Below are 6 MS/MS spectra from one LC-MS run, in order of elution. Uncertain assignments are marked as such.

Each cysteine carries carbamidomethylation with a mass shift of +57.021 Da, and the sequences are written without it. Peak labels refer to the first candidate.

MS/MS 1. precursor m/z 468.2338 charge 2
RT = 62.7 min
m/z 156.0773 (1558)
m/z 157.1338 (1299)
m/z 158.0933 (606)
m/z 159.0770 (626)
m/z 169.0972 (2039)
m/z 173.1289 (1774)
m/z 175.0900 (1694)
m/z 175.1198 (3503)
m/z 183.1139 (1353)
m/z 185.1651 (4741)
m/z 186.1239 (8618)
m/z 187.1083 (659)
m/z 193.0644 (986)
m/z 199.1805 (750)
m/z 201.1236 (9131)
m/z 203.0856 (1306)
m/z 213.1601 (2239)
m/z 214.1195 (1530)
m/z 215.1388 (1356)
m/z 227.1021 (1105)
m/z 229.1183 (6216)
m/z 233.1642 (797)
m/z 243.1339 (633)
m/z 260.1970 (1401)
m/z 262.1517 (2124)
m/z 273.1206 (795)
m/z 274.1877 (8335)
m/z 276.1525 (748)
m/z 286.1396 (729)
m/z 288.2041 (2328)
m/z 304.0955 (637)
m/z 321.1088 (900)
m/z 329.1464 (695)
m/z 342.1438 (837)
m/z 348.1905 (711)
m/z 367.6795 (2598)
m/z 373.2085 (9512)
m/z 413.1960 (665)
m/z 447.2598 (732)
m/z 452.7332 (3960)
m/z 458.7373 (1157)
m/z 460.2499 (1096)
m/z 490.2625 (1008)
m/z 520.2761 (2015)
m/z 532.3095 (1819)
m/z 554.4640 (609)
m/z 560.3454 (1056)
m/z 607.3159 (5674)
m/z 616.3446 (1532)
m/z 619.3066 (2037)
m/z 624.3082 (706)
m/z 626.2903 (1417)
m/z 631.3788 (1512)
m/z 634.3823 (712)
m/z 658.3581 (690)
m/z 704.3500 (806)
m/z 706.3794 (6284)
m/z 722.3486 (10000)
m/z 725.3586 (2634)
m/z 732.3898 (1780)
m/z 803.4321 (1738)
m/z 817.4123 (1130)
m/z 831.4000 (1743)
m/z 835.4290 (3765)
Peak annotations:
158.0933: y1-NH3+
175.1198: y1+
186.1239: a2+
214.1195: b2+
274.1877: y2+
286.1396: internal ADV
329.1464: b3+
460.2499: y4+
607.3159: y5+
722.3486: y6+
Possible sequences: {"NVDFADVR": 0.98}
Chemical formula: C40H62N12O14; Precursor mass error: +2.4 ppm; Bonds covered: 5 of 7; Organism: Aquifex aeolicus

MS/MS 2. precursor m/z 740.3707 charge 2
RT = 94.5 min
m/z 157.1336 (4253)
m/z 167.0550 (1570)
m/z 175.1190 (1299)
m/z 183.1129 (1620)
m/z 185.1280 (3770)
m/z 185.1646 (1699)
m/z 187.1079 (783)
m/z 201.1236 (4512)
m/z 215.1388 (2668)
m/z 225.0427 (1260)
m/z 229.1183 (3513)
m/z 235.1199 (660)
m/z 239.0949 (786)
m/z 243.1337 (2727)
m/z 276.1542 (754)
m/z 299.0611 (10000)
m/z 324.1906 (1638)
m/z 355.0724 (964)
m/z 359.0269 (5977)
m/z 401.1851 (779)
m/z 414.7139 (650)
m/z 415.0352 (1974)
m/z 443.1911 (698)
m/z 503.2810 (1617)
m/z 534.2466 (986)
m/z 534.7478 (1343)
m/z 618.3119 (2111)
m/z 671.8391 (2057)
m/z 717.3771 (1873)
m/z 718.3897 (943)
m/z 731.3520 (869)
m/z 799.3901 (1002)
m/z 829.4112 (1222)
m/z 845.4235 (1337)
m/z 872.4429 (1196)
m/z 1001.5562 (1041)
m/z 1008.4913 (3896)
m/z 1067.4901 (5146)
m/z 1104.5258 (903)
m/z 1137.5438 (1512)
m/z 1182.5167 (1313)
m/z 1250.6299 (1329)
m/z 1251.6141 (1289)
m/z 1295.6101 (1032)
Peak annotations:
201.1236: a2+
229.1183: b2+
276.1542: y2+
324.1906: b3-H2O+
414.7139: y7-NH3++
503.2810: y4+
618.3119: y5+
717.3771: y6+
731.3520: parent-NH3++
845.4235: y7+
1008.4913: y8+
1137.5438: y9+
1250.6299: y10+
Possible sequences: {"EVLEYQVDNLEK isolated at M+1": 0.99}
Chemical formula: C65H103N15O24; Bonds covered: 8 of 11; Organism: Aquifex aeolicus

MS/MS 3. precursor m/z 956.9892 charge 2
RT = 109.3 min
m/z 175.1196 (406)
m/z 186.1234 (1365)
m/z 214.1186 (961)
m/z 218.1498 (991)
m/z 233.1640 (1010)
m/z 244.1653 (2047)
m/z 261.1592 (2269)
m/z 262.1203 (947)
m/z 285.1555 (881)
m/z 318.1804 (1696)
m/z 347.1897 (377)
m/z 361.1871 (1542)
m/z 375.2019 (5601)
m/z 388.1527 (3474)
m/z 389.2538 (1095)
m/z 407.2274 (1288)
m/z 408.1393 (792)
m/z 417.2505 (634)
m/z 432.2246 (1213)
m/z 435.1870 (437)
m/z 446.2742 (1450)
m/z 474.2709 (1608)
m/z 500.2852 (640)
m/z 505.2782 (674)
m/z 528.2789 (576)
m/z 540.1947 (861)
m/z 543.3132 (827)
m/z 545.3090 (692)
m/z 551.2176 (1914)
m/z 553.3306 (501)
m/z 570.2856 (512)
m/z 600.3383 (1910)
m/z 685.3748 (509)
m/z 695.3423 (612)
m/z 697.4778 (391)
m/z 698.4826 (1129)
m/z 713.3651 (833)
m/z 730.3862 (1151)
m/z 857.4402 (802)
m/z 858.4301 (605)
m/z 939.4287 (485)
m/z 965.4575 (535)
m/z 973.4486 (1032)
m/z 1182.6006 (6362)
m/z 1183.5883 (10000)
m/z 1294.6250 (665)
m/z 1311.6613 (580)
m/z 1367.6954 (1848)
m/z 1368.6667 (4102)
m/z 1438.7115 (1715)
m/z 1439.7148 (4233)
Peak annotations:
186.1234: internal NV-CO
214.1186: internal NV
218.1498: y2+
233.1640: a2+
261.1592: b2+
262.1203: internal FN
285.1555: internal NVA
347.1897: y3+
361.1871: internal FNV
375.2019: b3+
432.2246: internal FNVA
446.2742: a4+
474.2709: b4+
528.2789: b5-NH3+
543.3132: y5+
545.3090: b5+
600.3383: y6+
713.3651: b7-NH3+
730.3862: b7+
858.4301: y8+
973.4486: y9+
1183.5883: y11+
1294.6250: y12-NH3+
1311.6613: y12+
1368.6667: y13+
1439.7148: y14+
Possible sequences: {"IFNVAGQPIDEQ[Deamidated]GPVEAK": 0.90}
Chemical formula: C85H133N21O29; Precursor mass error: +3.2 ppm; Bonds covered: 12 of 17; Organism: Aquifex aeolicus

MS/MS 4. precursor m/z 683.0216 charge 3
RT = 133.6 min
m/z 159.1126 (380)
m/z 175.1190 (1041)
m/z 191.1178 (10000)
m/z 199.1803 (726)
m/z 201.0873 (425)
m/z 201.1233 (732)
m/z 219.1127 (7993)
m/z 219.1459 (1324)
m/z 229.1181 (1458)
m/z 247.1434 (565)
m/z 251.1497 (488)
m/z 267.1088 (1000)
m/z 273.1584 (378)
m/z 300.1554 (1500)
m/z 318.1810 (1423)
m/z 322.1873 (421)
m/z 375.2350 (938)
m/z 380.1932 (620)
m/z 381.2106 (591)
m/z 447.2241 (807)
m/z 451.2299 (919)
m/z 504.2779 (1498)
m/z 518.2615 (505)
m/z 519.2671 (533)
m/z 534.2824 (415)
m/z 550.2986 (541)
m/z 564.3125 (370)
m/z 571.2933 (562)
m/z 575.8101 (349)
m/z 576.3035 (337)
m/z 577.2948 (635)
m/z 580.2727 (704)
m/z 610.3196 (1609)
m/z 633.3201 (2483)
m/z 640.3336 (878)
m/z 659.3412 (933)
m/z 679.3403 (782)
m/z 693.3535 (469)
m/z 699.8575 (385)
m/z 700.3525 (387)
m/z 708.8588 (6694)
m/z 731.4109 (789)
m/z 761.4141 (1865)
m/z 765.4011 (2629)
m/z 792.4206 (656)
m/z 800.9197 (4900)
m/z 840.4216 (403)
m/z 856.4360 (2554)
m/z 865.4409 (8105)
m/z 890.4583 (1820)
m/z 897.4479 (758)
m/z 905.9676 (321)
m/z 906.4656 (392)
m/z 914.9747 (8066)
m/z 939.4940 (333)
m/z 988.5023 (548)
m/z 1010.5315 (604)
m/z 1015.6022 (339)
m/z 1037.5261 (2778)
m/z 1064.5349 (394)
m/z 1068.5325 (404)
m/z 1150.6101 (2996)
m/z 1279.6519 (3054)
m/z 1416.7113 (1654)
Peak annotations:
199.1803: a2+
564.3125: y10-H2O++
731.4109: y6+
Possible sequences: {"ILYSMYEMGLLPDKPFK isolated at M+2": 0.55}

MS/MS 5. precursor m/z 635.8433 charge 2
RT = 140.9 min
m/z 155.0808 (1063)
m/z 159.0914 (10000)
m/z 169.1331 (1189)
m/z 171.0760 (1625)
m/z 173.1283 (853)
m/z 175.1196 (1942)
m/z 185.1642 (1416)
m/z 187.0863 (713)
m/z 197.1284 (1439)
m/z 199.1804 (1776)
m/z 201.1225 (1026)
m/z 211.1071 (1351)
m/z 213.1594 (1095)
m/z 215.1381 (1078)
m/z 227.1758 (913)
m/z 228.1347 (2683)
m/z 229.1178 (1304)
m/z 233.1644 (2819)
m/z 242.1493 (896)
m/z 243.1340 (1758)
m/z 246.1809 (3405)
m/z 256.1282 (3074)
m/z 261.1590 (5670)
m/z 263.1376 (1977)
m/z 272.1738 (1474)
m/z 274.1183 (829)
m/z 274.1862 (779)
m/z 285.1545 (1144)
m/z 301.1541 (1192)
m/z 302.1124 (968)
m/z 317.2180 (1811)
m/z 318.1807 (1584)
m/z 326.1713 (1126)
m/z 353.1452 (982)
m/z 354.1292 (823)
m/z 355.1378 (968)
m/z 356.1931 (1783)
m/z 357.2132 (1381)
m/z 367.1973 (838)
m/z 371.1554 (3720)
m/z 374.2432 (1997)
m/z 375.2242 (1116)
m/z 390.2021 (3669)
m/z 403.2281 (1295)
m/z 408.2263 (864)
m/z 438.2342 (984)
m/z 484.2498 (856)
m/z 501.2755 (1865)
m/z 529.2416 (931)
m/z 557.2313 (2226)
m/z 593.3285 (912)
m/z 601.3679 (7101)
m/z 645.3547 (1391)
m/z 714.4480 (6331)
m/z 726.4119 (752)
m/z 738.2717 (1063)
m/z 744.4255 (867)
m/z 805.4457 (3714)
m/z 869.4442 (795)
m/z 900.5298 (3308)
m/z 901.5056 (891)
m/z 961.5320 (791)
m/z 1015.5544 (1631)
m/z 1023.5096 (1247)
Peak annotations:
159.0914: Imm-W
228.1347: a2+
246.1809: y2+
256.1282: b2+
285.1545: internal ANV
317.2180: y3+
353.1452: b3-H2O+
354.1292: b3-NH3+
356.1931: internal ANVA
371.1554: b3+
529.2416: a4+
557.2313: b4+
601.3679: y6+
714.4480: y7+
900.5298: y8+
1015.5544: y9+
Possible sequences: {"[Formyl]-NIDWIANVAVK": 0.85}
Chemical formula: C58H91N15O17; Precursor mass error: +0.2 ppm; Bonds covered: 6 of 10; Organism: Aquifex aeolicus

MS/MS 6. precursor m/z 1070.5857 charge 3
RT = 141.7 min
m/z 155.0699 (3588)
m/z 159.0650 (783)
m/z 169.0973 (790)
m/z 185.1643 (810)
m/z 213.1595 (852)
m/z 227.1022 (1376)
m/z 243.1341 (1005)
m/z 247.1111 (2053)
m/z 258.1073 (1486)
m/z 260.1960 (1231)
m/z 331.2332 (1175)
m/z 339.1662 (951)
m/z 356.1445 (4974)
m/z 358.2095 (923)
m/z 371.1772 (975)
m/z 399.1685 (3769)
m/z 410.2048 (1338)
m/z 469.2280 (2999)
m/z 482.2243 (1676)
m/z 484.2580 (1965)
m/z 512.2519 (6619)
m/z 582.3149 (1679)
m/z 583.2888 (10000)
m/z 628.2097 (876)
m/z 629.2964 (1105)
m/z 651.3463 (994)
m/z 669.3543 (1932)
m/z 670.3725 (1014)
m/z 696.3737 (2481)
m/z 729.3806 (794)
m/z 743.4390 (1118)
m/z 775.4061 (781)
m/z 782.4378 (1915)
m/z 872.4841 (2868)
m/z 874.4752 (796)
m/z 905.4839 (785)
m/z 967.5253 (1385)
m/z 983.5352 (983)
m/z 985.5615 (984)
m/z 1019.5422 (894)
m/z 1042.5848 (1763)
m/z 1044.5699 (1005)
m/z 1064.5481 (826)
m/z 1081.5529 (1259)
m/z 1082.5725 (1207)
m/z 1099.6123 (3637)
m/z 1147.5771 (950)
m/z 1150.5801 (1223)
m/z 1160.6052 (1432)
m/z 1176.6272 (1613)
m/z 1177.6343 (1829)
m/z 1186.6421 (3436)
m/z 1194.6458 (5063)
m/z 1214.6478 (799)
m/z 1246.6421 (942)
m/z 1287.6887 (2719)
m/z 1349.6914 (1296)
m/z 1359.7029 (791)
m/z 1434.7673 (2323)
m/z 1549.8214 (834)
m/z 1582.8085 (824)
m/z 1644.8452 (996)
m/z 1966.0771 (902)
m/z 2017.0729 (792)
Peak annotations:
258.1073: b2+
260.1960: y2+
331.2332: y3+
339.1662: b3-H2O+
356.1445: internal PEE
410.2048: b4-H2O+
469.2280: internal IPEE
582.3149: internal PEEII
651.3463: b6-H2O+
669.3543: b6+
729.3806: internal PEEIIF
743.4390: y7+
782.4378: b7+
872.4841: y8+
967.5253: b9+
985.5615: y9+
1042.5848: y10+
1064.5481: b10-NH3+
1081.5529: b10+
1082.5725: y11-NH3+
1099.6123: y11+
1176.6272: b11-H2O+
1177.6343: b11-H2O+ iso1
1186.6421: y12+
1194.6458: b11+
1214.6478: y23++
1287.6887: y13+
1434.7673: y14+
1644.8452: b15-H2O+
Possible sequences: {"EQVAQLINANIPEEIIFTSGGIEANNLAIK": 0.90}
Chemical formula: C142H233N37O47; Precursor mass error: +11.6 ppm; Bonds covered: 16 of 29; Organism: Aquifex aeolicus

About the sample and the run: Species sampled: Aquifex aeolicus. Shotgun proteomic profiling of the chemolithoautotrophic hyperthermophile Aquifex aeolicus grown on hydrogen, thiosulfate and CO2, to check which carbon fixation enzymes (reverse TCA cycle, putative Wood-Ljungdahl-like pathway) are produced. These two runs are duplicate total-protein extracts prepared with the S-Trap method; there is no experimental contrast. The sample was digested using trypsin. Setup: Q Exactive, HCD.